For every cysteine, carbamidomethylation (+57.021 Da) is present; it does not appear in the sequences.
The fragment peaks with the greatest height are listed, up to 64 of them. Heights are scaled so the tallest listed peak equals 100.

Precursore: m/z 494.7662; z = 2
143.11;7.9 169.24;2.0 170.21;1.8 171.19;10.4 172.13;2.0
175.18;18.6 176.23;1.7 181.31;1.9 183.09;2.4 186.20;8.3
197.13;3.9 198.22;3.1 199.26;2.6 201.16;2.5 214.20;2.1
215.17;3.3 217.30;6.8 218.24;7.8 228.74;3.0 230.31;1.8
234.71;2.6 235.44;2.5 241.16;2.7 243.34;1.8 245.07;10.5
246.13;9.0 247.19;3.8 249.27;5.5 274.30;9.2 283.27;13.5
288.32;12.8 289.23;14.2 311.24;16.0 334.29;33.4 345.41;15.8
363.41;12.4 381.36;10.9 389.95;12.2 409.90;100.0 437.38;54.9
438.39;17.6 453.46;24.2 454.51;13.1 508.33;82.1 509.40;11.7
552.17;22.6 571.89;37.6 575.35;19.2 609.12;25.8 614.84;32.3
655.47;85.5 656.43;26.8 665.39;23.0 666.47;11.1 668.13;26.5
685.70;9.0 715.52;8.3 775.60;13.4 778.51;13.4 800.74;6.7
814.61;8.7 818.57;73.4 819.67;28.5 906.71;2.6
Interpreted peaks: y1 +R at 175.18; y2 +V at 274.30; y3 +A at 345.41; y4 +Y at 508.33; y5 +F at 655.47; y6 +Y at 818.57; y6 2+ at 409.90; b2 +GL at 171.19; b3 +Y at 334.29; b6 +FYA at 715.52; b7 +V at 814.61; a2 at 143.11; y4 isotope at 509.40; y5 isotope at 656.43; y6 isotope at 819.67
Likeliest peptide: GLYFYAVR - 99%
Elemental formula: C49H69N11O11 | Calculated mass: 987.5178 Da | Cleavages seen: 6 of 7 | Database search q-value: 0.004 | Cleavage: one end was not made by the enzyme | Order not fixed by the main ion series: G1-L2

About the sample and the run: Enzyme: trypsin. Which instrument? LTQ Orbitrap Velos. Low-resolution MS/MS; allow 0.5 m/z on fragment masses.